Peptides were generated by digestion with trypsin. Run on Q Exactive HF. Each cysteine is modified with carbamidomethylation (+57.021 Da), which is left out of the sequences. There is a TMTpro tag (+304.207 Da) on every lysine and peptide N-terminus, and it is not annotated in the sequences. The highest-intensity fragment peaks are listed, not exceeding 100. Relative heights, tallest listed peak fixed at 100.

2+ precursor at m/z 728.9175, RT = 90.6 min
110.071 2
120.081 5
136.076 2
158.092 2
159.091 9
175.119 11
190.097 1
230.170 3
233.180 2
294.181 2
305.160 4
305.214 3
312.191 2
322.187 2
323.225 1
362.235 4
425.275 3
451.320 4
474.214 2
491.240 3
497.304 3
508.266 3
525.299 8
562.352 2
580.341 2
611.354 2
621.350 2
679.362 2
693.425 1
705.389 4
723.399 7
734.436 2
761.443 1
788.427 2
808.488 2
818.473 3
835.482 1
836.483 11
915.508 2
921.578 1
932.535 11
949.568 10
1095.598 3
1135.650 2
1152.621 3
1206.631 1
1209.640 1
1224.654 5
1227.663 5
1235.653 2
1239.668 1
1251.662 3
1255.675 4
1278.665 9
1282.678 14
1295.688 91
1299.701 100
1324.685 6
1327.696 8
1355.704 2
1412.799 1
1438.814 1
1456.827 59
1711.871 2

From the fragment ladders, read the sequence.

Taking the precursor at m/z 728.9175 with its charge of 2+, we get a neutral mass of 1455.820 Da.

Here is the y series, read from the C-terminus and starting from water plus a proton (19.018):
y1 175.119: +156.101 = R
y2 322.187: +147.068 = F
y3 508.266: +186.079 = W
y4 621.350: +113.084 = L/I
y5 734.436: +113.086 = L/I
y6 835.482: +101.046 = T
y7 932.535: +97.053 = P
y8 1095.598: +163.063 = Y
Final y -> MH+: 361.23 = G with the terminal +304.21

b series, read from the N-terminus, starting from a proton (1.007):
b1 362.235: +361.228 = G with the terminal +304.21
b2 525.299: +163.064 = Y
b4 723.399: +198.100 = a mass that would fit P + T
b5 836.483: +113.084 = L/I
b6 949.568: +113.085 = L/I
b7 1135.650: +186.082 = W
Gap from the last b ion to MH+ - H2O: 303.17 = a mass that would fit F + R

matched_peptide = GYPTLLWFR; calculated_mass = 1455.820 Da. Telling L from I takes more than these masses.

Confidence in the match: 99%
Annotation: 1456.827 [precursor+], 932.535 [y7+], 836.483 [b5+], 175.119 [y1+], 949.568 [b6+], 159.091 [immonium W], 525.299 [b2+], 723.399 [b4+], 120.081 [immonium F], 305.160 [y2-NH3+], 362.235 [b1+], 705.389 [b4-H2O+], 497.304 [a2+], 818.473 [b5-H2O+], 491.240 [y3-NH3+], 1095.598 [y8+], 508.266 [y3+], 425.275 [int. PTLL], 305.214 [intact tag], 808.488 [a5+], 621.350 [y4+], 915.508 [y7-NH3+], 322.187 [y2+], 312.191 [int. PTL], 734.436 [y5+], 1135.650 [b7+], 158.092 [y1-NH3+], 136.076 [immonium Y], 294.181 [int. PTL-H2O], 611.354 [int. PTLLW], 835.482 [y6+], 921.578 [a6+]